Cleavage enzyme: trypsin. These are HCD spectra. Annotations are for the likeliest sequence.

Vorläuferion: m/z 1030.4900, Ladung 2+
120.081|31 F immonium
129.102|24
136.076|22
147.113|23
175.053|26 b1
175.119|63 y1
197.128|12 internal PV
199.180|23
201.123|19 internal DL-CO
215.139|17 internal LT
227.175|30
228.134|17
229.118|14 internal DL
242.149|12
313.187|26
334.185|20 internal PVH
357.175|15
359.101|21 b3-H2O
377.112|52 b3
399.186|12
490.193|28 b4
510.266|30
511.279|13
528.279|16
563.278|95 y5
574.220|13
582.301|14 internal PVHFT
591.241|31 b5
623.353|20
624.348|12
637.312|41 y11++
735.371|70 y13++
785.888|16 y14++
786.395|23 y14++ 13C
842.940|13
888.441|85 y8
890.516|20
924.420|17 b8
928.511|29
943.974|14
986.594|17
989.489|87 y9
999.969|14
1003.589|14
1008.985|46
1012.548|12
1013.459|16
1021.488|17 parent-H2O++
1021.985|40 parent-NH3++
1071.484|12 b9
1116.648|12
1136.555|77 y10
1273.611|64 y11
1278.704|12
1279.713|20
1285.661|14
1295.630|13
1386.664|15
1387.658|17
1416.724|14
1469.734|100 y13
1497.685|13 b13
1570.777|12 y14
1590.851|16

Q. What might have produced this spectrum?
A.
1) (carb)-MSDLTPVHFTPLDSSVDR (99%)

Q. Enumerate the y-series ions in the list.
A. y1, y5, y8, y9, y10, y11, y13 and y14.

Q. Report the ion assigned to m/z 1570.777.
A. The annotation at m/z 1570.777 is y14, which stands for the last 14 residues (TPVHFTPLDSSVDR), charge 1+.

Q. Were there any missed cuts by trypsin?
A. Missed cleavages: none.

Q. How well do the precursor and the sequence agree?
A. Computed m/z 1030.4913, giving -1.3 ppm error.